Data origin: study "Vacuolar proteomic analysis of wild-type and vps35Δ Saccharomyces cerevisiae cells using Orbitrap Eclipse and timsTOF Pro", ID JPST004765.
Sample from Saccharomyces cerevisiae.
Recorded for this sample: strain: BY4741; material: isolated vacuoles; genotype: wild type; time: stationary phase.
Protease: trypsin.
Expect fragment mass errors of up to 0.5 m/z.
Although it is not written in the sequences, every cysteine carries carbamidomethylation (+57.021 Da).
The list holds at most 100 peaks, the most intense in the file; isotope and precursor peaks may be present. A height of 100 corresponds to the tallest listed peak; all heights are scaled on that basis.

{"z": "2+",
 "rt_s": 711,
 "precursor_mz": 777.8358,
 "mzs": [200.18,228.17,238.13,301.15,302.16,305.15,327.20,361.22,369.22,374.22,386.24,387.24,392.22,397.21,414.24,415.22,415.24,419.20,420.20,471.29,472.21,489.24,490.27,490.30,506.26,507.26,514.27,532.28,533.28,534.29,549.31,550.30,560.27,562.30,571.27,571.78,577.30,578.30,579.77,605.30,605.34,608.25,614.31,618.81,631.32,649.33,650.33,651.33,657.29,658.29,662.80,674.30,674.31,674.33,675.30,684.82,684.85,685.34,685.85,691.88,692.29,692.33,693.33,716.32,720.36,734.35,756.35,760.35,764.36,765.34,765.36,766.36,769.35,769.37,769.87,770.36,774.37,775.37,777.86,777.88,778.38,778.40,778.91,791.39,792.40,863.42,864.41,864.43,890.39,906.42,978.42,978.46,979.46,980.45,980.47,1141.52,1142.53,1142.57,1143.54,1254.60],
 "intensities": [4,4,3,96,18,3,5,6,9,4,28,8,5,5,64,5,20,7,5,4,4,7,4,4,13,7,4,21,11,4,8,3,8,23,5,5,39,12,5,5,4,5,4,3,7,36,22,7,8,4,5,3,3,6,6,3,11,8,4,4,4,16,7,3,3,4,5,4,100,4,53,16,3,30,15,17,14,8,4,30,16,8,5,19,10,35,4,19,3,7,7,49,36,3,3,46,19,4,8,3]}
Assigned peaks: y(3) +EGR 361.22, y(5) +SN 562.30, y(6) +S 649.33, y(7) +D 764.36, y(8) +V 863.42, y(9) +D 978.46, y(10) +Y 1141.52, y(10)²⁺ 571.27, y(11) +L 1254.60, y(12)²⁺ +N 684.85, y(13)²⁺ +A 720.36, b(3) +DAN 301.15, b(4) +L 414.24, b(5) +Y 577.30, b(6) +D 692.33, b(7) +V 791.39, b(8) +D 906.42, y(6)-H2O 631.32, b(4)-NH3 397.21, b(5)-NH3 560.27, b(6)-H2O 674.33, b(6)-NH3 675.30, b(7)-NH3 774.37, a(4) 386.24, a(5) 549.31, b(4) M+1 415.22, b(5) M+1 578.30, b(6) M+1 693.33, y(7) M+1 765.34, b(7)-NH3 M+1 775.37, b(7) M+1 792.40, y(8) M+1 864.41, y(9) M+1 979.46, y(10) M+1 1142.53
Sequences that fit:
- DANLYDVDSSNEGR, probability 0.99
PTMs: none
Calculated monoisotopic mass: 1553.6594 Da
Intensity explained: 58%
Backbone bonds with an ion: 10 of 13
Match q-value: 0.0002
Protein: V-type proton ATPase subunit a, vacuolar isoform (VPH1, P32563)
Location: 257-270
Measured neutral mass: 1553.657 Da
Specificity: one end was not made by the enzyme